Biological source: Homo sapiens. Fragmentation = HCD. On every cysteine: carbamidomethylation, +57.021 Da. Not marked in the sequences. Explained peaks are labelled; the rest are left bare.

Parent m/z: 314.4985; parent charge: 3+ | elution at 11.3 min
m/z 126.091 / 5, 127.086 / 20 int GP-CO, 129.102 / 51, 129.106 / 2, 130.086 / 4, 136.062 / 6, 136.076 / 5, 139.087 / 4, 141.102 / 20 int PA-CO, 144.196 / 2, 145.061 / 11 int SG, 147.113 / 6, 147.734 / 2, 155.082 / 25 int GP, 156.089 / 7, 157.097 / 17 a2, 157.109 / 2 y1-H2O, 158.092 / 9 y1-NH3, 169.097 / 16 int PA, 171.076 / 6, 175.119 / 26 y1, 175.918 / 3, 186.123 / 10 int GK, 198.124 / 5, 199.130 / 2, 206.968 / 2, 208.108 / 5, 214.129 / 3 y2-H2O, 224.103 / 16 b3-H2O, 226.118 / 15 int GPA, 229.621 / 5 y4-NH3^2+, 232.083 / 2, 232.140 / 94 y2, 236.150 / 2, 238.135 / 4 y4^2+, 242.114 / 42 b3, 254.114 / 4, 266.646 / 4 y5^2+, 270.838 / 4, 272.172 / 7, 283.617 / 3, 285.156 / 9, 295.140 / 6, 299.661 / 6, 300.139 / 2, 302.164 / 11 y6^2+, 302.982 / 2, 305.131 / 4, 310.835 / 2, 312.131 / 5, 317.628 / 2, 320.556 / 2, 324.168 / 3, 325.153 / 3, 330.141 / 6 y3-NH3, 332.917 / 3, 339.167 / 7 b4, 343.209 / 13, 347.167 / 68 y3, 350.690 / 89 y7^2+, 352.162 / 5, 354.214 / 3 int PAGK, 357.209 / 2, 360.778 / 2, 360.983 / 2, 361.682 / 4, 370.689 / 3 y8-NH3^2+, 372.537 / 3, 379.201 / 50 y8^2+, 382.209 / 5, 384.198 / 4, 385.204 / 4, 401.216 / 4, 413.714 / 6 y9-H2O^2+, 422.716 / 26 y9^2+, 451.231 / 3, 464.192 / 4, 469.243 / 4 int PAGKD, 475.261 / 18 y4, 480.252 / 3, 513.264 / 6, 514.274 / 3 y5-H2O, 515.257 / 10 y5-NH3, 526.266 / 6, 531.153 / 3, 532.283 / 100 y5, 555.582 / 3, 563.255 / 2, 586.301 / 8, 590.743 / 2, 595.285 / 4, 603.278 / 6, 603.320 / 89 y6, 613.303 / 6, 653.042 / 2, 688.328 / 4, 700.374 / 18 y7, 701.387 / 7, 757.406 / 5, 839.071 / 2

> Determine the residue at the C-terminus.
It is arginine (R).

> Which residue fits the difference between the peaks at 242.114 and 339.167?
Here the gap is 97.053, a match for proline (P) with its residue mass of 97.053.

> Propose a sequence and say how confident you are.
PSGPAGKDGR
Confidence in the match: 0.99

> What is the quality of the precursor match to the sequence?
The calculated m/z comes out at 314.4982, for an error of +1.1 ppm.